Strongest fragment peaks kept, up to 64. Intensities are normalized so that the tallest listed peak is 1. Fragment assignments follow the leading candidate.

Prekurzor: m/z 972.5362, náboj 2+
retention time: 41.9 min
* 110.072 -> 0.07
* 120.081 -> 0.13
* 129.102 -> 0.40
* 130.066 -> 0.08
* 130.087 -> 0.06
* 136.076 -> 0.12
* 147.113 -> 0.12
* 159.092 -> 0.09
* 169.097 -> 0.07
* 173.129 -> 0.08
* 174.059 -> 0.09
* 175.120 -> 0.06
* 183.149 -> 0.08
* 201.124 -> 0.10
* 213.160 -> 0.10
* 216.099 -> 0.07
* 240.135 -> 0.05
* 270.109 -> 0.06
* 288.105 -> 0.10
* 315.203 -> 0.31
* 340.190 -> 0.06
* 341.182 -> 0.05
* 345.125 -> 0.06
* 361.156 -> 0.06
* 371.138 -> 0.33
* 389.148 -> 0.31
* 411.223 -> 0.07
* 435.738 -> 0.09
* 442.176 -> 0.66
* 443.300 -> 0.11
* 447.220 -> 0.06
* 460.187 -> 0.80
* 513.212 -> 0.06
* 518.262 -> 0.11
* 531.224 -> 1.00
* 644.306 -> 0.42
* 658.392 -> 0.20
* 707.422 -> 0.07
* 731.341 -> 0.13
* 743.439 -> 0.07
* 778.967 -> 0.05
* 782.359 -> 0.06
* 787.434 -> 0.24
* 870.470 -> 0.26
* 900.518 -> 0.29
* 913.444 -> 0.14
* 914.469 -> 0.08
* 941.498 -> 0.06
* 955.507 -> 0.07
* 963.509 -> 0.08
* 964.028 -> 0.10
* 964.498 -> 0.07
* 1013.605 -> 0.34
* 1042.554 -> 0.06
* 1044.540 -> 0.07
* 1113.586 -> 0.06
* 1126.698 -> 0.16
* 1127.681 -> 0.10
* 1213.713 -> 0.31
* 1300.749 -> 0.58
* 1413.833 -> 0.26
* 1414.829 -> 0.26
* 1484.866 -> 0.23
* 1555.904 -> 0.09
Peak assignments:
m/z 147.113: y1
m/z 315.203: y3
m/z 443.300: y4
m/z 658.392: y6
m/z 787.434: y7
m/z 900.518: y8
m/z 1013.605: y9
m/z 1126.698: y10
m/z 1213.713: y11
m/z 1300.749: y12
m/z 1413.833: y13
m/z 707.422: y13++
m/z 1484.866: y14
m/z 1555.904: y15
m/z 174.059: b1
m/z 288.105: b2
m/z 389.148: b3
m/z 460.187: b4
m/z 531.224: b5
m/z 644.306: b6
m/z 731.341: b7
m/z 1044.540: b10
m/z 129.102: y1-H2O
m/z 130.087: y1-NH3
m/z 201.124: y2-NH3
m/z 371.138: b3-H2O
m/z 442.176: b4-H2O
m/z 513.212: b5-H2O
m/z 913.444: b9-H2O
m/z 361.156: a3
m/z 964.028: precursor-NH3++
m/z 169.097: int PA
m/z 216.099: int NT
m/z 1414.829: y13 13C
Candidate: (ac)-MNTAALSSILLESQKPAK (99%)
PTMs: acetylation on the N-terminus | Formula: C84H146N22O28S | Calculated mass: 1943.0398 Da | Bonds covered: 15 of 17 | Protein: Flagella accessory protein E (flaE, Q6LWN8) | Residues: 1-18 | Organism: Methanococcus maripaludis | Observed mass: 1943.058 Da | Residues whose order the peaks leave open: S13-Q14, P16-A17

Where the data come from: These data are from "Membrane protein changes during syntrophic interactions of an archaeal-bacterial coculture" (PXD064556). Organisms in this study: Nitratidesulfovibrio vulgaris str. Hildenborough and Methanococcus maripaludis S2. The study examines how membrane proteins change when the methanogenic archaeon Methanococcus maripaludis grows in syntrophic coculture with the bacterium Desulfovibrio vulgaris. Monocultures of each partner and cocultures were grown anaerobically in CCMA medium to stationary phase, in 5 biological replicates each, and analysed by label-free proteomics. Conditions of this sample: treatment: monoculture; material: whole cells; medium: CCMA medium, anaerobic, 37 °C; time: stationary phase. Protein cleavage by trypsin. Instrument: Orbitrap Exploris 480; fragmentation: HCD.